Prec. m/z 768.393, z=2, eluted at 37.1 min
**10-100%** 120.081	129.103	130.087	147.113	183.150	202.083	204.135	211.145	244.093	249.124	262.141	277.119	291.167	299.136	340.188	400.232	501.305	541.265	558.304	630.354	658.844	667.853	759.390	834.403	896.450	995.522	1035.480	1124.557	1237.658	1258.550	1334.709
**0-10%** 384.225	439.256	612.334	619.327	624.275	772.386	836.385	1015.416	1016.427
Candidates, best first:
- SNPLEVHEEPLSGK | 99%
Modified residues: none
Theoretical neutral mass: 1534.7627 Da
Bond coverage: 11 of 13
Source protein: Raftlin (RFTN1, Q14699)
Location: 263-276
Order not fixed by the main ion series: S1-N2, P10-L11
Peak labels:
  129.103 y1-H2O
  130.087 y1-NH3
  147.113 y1
  183.150 int. PL-CO
  202.083 b2
  204.135 y2
  211.145 int. PL
  291.167 y3
  299.136 b3
  340.188 int. PLE
  439.256 int. PLEV
  501.305 y5
  541.265 b5
  612.334 y6-H2O
  619.327 y11²⁺
  630.354 y6
  658.844 y12-H2O²⁺
  667.853 y12²⁺
  759.390 y7
  896.450 y8
  995.522 y9
  1035.480 b9
  1124.557 y10
  1237.658 y11
  1334.709 y12

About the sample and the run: Material from Homo sapiens was analysed. Ion dissociation was performed by HCD.